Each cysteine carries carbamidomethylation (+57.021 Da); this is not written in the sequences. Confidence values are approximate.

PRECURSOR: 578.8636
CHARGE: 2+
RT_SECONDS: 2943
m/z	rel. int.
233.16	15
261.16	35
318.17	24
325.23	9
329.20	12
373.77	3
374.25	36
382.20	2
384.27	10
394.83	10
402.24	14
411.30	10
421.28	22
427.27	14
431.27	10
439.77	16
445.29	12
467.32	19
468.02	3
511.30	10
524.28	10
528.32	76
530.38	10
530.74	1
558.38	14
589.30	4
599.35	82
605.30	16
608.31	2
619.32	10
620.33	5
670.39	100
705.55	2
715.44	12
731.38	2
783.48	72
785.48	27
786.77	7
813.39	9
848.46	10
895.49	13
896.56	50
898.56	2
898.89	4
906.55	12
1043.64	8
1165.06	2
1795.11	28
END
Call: LFLLAAPLGGGK
Assignment confidence: secure
Molecular formula: C56H93N13O13; Monoisotopic mass: 1155.7016 Da; Matched intensity: 57%; Backbone bonds with an ion: 8 of 11; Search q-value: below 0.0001; Organism: Flavobacterium johnsoniae
What each peak is: 431.27 y(5)+ | 528.32 y(6)+ | 599.35 y(7)+ | 670.39 y(8)+ | 783.48 y(9)+ | 1043.64 y(11)+ | 261.16 b(2)+ | 374.25 b(3)+ | 896.56 b(9)+ | 233.16 a(2)+ | 445.29 internal-FLLA

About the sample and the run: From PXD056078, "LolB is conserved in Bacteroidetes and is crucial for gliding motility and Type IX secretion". Biological source: Flavobacterium johnsoniae. Digested with trypsin. Analysis was carried out on timsTOF Pro.